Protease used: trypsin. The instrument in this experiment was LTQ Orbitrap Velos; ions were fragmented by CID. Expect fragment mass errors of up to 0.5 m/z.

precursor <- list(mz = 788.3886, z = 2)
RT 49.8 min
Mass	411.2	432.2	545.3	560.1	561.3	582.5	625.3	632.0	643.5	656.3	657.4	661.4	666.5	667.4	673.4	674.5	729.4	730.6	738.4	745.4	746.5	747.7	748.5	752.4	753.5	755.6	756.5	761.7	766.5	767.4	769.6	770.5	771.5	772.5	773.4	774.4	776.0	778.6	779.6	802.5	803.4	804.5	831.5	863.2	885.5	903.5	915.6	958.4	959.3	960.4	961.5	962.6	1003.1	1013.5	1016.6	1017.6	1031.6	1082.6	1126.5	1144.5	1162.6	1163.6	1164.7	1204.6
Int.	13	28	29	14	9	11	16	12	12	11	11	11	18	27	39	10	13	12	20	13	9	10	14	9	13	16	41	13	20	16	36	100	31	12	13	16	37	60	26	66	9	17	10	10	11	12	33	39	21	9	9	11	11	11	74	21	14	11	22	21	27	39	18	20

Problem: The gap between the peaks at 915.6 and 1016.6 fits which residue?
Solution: Observed difference: 101.0. Matching residue: threonine (T). Residue mass: 101.0.

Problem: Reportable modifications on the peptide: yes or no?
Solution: None.

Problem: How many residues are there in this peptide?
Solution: Peptide length = 13 residues.

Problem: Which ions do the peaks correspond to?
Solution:
* 411.2 = b4-H2O
* 432.2 = y3
* 545.3 = y4
* 560.1 = b5
* 661.4 = b6
* 667.4 = y11(2+)
* 673.4 = y5
* 674.5 = y5 M+1
* 756.5 = b7-H2O
* 774.4 = b7
* 802.5 = y6
* 803.4 = y6 M+1
* 885.5 = b8-H2O
* 903.5 = b8
* 915.6 = y7
* 1013.5 = b9-H2O
* 1016.6 = y8
* 1017.6 = y8 M+1
* 1031.6 = b9
* 1144.5 = b10
* 1204.6 = y10

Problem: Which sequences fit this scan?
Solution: ELEGMTLEQIQER - 99%